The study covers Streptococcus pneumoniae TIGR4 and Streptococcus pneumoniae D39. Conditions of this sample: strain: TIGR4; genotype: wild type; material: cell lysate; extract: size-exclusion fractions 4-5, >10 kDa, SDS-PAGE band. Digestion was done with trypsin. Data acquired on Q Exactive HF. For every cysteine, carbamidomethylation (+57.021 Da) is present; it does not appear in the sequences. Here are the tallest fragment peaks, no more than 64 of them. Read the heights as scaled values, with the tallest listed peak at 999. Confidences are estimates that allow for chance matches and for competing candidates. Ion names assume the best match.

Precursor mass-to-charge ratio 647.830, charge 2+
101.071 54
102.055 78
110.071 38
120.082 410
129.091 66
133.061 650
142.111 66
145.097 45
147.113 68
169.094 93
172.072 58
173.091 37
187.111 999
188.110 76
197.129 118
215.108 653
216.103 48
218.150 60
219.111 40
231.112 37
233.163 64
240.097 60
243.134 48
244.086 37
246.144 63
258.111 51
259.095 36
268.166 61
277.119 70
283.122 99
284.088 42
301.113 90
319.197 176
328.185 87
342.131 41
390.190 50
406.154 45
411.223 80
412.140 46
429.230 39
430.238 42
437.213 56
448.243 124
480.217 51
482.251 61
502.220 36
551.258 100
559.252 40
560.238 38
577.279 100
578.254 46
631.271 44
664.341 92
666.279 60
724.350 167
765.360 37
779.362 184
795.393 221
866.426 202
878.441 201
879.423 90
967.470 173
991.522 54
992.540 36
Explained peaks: 102.055 -> Imm-E, 120.082 -> Imm-F, 145.097 -> int(TA-CO), 147.113 -> y1, 173.091 -> int(TA), 218.150 -> y2, 219.111 -> int(AF), 259.095 -> int(EE), 277.119 -> int(FE), 319.197 -> y3, 328.185 -> b3, 411.223 -> b4-H2O, 429.230 -> b4, 448.243 -> y4, 577.279 -> y5, 724.350 -> y6, 795.393 -> y7, 866.426 -> y8, 967.470 -> y9
Peptide call: DVLTAAFEETAK, 0.99
Modifications: none | Monoisotopic mass: 1293.6452 Da | Share of listed intensity explained: 31% | Bonds covered: 9 of 11 | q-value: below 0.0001 | Species: Streptococcus pneumoniae